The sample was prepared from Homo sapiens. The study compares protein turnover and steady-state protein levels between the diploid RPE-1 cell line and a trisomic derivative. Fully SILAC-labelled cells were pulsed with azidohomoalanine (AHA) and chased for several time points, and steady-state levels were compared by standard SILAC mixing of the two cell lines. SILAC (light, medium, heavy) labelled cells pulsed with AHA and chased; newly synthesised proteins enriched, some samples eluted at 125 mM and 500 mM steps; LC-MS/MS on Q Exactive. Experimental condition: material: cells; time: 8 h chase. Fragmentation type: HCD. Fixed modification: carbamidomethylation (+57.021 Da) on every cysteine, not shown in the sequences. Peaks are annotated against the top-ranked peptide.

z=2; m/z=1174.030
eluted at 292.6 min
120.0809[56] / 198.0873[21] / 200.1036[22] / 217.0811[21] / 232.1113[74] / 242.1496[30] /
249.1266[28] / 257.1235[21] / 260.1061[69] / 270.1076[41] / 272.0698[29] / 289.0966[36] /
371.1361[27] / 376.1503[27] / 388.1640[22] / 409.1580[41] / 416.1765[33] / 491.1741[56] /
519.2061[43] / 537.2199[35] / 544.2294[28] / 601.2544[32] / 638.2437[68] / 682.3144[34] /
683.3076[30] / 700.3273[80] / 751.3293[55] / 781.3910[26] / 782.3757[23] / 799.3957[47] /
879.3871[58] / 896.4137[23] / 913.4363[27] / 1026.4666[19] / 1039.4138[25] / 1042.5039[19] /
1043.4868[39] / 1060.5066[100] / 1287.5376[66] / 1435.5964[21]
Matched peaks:
y2	249.13
y3	409.16
y4	537.22
y10	1287.54
b2	217.08
b4	416.18
b5	544.23
b6	601.25
b7	700.33
b8	799.40
b9	913.44
b10	1060.51
y4-18	519.21
b3-18	270.11
b7-18	682.31
b7-17	683.31
b8-18	781.39
b8-17	782.38
b9-17	896.41
b10-18	1042.50
b10-17	1043.49
int. AQ	200.10
int. CV-28	232.11
int. IQ	242.15
int. QQ	257.12
int. CV	260.11
int. QC	289.10
int. PYD	376.15
int. QCV	388.16
int. PYDD	491.17
int. PYDDF	638.24
int. PYDDFI	751.33
imm. F	120.08
Match: DTAQQGVVNFPYDDFIQCVM, 0.99
Formula: C103H151N25O34S2; Theoretical neutral mass: 2346.0297 Da; Source protein: Sorcin (SRI, P30626); Residues: 177-196; Organism: Homo sapiens; Precursor neutral mass: 2346.045 Da